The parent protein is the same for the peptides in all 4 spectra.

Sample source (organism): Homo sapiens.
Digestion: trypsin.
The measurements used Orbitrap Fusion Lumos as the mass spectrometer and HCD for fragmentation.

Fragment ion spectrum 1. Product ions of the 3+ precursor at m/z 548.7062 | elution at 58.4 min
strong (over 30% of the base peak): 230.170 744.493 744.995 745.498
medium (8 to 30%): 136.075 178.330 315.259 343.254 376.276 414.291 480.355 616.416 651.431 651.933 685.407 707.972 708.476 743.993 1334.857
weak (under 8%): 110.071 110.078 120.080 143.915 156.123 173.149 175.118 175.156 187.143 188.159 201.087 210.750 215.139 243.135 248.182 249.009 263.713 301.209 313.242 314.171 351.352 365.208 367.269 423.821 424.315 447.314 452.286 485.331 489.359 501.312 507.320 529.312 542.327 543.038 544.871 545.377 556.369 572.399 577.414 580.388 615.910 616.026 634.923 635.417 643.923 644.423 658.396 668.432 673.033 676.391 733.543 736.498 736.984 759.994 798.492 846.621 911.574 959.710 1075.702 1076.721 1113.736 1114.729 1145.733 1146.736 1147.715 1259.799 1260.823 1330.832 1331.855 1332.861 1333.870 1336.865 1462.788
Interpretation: (+229.16)-LAAAELLK(+229.16)K(+229.16), probability 0.99
Assignments: whole tag at 230.170, a(1) at 315.259, b(1) at 343.254, y(2) 2+ at 367.269, y(1) at 376.276, b(2) at 414.291, y(4) 2+ at 480.355, b(3) at 485.331, p-NH3 3+ at 543.038, y(5) 2+ at 544.871, b(4) at 556.369, y(6) 2+ at 580.388, y(7) 2+ at 615.910, b(8) 2+ at 634.923, y(8) 2+ at 651.431, y(8) 2+ isotope at 651.933, b(5) at 685.407, y(2) at 733.543, b(6) at 798.492, y(3) at 846.621, b(7) at 911.574, y(4) at 959.710

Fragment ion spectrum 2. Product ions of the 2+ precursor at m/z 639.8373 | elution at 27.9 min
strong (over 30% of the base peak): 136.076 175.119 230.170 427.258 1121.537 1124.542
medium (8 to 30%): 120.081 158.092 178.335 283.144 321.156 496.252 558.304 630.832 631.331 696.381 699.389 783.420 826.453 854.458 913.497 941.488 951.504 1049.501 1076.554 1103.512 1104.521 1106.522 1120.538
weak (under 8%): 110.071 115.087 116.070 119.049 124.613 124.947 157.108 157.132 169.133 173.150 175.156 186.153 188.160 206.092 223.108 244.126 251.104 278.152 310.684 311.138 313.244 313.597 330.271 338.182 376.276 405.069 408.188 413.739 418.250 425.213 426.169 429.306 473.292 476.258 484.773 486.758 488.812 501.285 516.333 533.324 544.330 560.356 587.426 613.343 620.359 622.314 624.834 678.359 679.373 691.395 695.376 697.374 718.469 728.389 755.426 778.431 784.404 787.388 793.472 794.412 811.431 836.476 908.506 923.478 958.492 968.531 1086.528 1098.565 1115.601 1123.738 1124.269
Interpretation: YFDK(+229.16)ASYR, probability 0.99
Assignments: Imm-F at 120.081, Imm-Y at 136.076, y(1)-H2O at 157.108, y(1)-NH3 at 158.092, y(1) at 175.119, int SY-CO at 223.108, whole tag at 230.170, int SY at 251.104, a(2) at 283.144, b(2) at 311.138, y(2)-NH3 at 321.156, y(2) at 338.182, y(3)-NH3 at 408.188, y(5)-H2O 2+ at 418.250, y(3) at 425.213, b(3) at 426.169, y(5) 2+ at 427.258, int DK(+229.16) at 473.292, y(6)-NH3 2+ at 476.258, y(6) 2+ at 484.773, y(4) at 496.252, int K(+229.16)AS at 516.333, int DK(+229.16)A at 544.330, y(7) 2+ at 558.304, int FDK(+229.16) at 620.359, p-H2O 2+ at 630.832, p-H2O 2+ isotope at 631.331, int FDK(+229.16)A at 691.395, a(4) at 755.426, b(4) at 783.420, y(5)-NH3 at 836.476, b(5) at 854.458, a(6) at 913.497, b(6)-H2O at 923.478, b(6) at 941.488, y(6)-NH3 at 951.504, y(6) at 968.531, y(7)-NH3 at 1098.565, y(7) at 1115.601

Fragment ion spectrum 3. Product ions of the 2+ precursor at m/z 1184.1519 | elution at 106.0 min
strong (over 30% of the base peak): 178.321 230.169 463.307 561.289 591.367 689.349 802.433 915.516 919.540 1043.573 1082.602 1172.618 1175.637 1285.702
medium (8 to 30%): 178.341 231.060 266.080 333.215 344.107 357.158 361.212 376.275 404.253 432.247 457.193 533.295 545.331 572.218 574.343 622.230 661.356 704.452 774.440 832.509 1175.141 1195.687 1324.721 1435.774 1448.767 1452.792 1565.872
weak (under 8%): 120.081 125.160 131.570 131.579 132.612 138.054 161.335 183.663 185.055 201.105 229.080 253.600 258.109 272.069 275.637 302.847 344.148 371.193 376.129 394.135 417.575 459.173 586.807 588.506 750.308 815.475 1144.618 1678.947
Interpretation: (+229.16)-MAEQIIQEIYSQIQSK(+229.16), probability 0.99
Assignments: whole tag at 230.169, int EQ at 258.109, a(1) at 333.215, b(1) at 361.212, int EQI at 371.193, y(1) at 376.275, a(2) at 404.253, b(2) at 432.247, y(2) at 463.307, a(3) at 533.295, b(3) at 561.289, y(3)-NH3 at 574.343, y(3) at 591.367, a(4) at 661.356, b(4) at 689.349, y(4) at 704.452, y(11)-H2O 2+ at 774.440, b(5) at 802.433, y(5)-NH3 at 815.475, y(5) at 832.509, b(6) at 915.516, y(6) at 919.540, b(7) at 1043.573, y(7) at 1082.602, a(8) at 1144.618, b(8) at 1172.618, p-H2O 2+ at 1175.141, p-NH3 2+ at 1175.637, y(8) at 1195.687, b(9) at 1285.702, y(9) at 1324.721, y(10)-NH3 at 1435.774, b(10) at 1448.767, y(10) at 1452.792, y(11) at 1565.872, y(12) at 1678.947

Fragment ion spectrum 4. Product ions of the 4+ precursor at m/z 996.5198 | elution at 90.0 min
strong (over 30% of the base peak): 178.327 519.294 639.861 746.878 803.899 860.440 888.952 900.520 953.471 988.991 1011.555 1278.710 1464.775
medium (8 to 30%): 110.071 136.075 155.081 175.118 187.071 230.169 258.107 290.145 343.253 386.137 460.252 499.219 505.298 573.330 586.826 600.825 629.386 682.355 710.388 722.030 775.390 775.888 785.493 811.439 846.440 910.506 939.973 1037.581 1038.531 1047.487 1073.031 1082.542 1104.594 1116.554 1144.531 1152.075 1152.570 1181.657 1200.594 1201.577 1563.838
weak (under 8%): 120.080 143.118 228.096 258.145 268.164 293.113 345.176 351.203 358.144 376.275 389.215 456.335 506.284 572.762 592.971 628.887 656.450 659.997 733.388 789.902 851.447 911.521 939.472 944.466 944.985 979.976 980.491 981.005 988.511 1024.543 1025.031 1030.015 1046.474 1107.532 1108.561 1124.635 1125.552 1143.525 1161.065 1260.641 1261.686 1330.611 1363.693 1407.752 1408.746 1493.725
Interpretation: (+229.16)-ILTVEDHYYEGGIGEAVSSAVVGEPGITVTHLAVN(+0.98)R, probability 0.99
Assignments: Imm-H at 110.071, Imm-Y at 136.075, int PG at 155.081, y(1) at 175.118, int EG at 187.071, whole tag at 230.169, int GEA at 258.107, int AVS at 258.145, int PGI at 268.164, y(2) at 290.145, int YE at 293.113, b(1) at 343.253, int AVSS at 345.176, y(3) at 389.215, b(2) at 456.335, y(4) at 460.252, y(9) 2+ at 506.284, b(7) 2+ at 519.294, y(5) at 573.330, b(8) 2+ at 600.825, y(12) 2+ at 639.861, b(4) at 656.450, b(9) 2+ at 682.355, y(6) at 710.388, b(10) 2+ at 746.878, b(11) 2+ at 775.390, b(11) 2+ isotope at 775.888, b(5) at 785.493, b(12) 2+ at 803.899, y(7) at 811.439, b(13) 2+ at 860.440, b(14) 2+ at 888.952, b(6) at 900.520, y(8) at 910.506, b(15)-H2O 2+ at 944.466, b(15) 2+ at 953.471, b(16)-H2O 2+ at 979.976, b(16) 2+ at 988.991, y(9) at 1011.555, b(7) at 1037.581, b(17) 2+ at 1038.531, b(18)-H2O 2+ at 1073.031, b(19)-H2O 2+ at 1116.554, y(10) at 1124.635, b(19) 2+ at 1125.552, b(20)-H2O 2+ at 1152.075, b(20)-H2O 2+ isotope at 1152.570, b(20) 2+ at 1161.065, y(11) at 1181.657, y(12)-NH3 at 1261.686, y(12) at 1278.710, b(9) at 1363.693, y(13) at 1407.752, y(13) isotope at 1408.746, y(14) at 1464.775, y(15) at 1563.838

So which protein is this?
Transketolase (TKT, P29401).

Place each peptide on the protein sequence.
YFDKASYR (141-148), MAEQIIQEIYSQIQSK (266-281), LAAAELLKK (516-524), ILTVEDHYYEGGIGEAVSSAVVGEPGITVTHLAVNR (556-591).

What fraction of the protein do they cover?
The covered part amounts to 69 of 623 residues (11%).